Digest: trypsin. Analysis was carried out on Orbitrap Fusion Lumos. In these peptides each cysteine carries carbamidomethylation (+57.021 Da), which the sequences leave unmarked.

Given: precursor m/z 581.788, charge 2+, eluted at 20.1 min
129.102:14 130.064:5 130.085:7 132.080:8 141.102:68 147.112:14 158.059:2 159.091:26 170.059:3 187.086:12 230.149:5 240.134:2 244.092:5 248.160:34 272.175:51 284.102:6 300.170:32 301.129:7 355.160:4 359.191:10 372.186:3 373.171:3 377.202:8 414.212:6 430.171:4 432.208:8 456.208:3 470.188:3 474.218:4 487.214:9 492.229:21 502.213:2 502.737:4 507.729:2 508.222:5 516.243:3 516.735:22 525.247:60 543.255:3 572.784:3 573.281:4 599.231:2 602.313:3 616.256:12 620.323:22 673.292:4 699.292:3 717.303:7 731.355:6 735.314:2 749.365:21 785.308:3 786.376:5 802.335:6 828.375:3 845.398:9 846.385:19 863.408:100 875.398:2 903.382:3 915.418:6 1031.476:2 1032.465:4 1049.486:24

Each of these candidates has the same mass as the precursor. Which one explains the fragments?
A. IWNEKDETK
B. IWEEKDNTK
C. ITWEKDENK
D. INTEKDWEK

A (IWNEKDETK).

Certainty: 99%
Peak assignments:
m/z 147.112: y1
m/z 248.160: y2
m/z 377.202: y3
m/z 492.229: y4
m/z 620.323: y5
m/z 749.365: y6
m/z 863.408: y7
m/z 432.208: y7(2+)
m/z 1049.486: y8
m/z 525.247: y8(2+)
m/z 300.170: b2
m/z 414.212: b3
m/z 543.255: b4
m/z 786.376: b6
m/z 915.418: b7
m/z 129.102: y1-18
m/z 130.085: y1-17
m/z 230.149: y2-18
m/z 359.191: y3-18
m/z 474.218: y4-18
m/z 602.313: y5-18
m/z 731.355: y6-18
m/z 845.398: y7-18
m/z 846.385: y7-17
m/z 1031.476: y8-18
m/z 1032.465: y8-17
m/z 516.243: y8-18(2+)
m/z 516.735: y8-17(2+)
m/z 272.175: a2
m/z 572.784: parent-18(2+)
m/z 573.281: parent-17(2+)
m/z 244.092: internal NE
m/z 301.129: internal WN
m/z 355.160: internal EKD-18
m/z 372.186: internal NEK
m/z 373.171: internal EKD
m/z 430.171: internal WNE
m/z 487.214: internal NEKD
m/z 502.213: internal EKDE
m/z 159.091: immonium W